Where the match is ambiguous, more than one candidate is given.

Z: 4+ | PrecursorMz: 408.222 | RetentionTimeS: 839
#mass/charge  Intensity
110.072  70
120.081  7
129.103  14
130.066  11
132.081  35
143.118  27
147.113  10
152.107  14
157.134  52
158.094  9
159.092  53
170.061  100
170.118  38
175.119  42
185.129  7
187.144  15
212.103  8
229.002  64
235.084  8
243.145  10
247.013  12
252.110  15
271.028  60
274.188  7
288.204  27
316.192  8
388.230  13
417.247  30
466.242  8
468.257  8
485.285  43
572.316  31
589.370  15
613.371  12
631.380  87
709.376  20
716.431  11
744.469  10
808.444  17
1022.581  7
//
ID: WAVNHK(+86.04)VHSPNVR (0.85)
Matched intensity: 33%
Bonds covered: 8 of 12
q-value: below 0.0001
Residues the ladder does not order: W1-H5
Ion assignments:
110.072	immonium H
158.094	y1-NH3+
159.092	immonium W
175.119	y1+
243.145	y4++
274.188	y2+
388.230	y3+
466.242	internal NHK(+86.04)
468.257	y4-NH3+
485.285	y4+
572.316	y5+
709.376	y6+
808.444	y7+
1022.581	y8+

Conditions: Material from Mus musculus was analysed. For digestion, trypsin was used. The mass spectrometer used was Q Exactive Plus, with HCD as the fragmentation method.